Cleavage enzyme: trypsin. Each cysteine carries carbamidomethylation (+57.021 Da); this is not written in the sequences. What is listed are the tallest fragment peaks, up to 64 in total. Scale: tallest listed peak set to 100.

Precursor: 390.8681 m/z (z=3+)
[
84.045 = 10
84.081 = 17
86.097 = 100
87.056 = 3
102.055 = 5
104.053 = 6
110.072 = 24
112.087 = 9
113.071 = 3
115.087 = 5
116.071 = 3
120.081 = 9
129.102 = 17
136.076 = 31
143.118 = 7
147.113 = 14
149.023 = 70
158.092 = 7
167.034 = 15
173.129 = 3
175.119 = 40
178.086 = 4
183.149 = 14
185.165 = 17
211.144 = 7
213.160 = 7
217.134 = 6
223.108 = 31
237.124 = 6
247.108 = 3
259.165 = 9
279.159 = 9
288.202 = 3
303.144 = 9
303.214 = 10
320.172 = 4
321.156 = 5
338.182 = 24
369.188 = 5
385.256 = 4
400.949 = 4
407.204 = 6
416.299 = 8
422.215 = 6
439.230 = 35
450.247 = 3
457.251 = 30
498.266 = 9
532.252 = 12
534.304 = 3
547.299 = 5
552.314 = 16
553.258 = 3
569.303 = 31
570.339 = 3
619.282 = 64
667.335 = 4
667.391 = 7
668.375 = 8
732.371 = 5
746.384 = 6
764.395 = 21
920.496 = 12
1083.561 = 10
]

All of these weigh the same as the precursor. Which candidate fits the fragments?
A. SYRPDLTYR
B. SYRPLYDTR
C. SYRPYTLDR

SYRPDLTYR, option A.

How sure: 0.99
Peak annotations: 175.119 (y(1)), 338.182 (y(2)), 439.230 (y(3)), 552.314 (y(4)), 667.335 (y(5)), 764.395 (y(6)), 920.496 (y(7)), 1083.561 (y(8)), 407.204 (b(3)), 619.282 (b(5)), 732.371 (b(6)), 158.092 (y(1)-NH3), 320.172 (y(2)-H2O), 321.156 (y(2)-NH3), 534.304 (y(4)-H2O), 746.384 (y(6)-H2O), 223.108 (a(2)), 369.188 (int RPD), 532.252 (int YRPD), 86.097 (imm L/I), 112.087 (imm R-NH3), 136.076 (imm Y)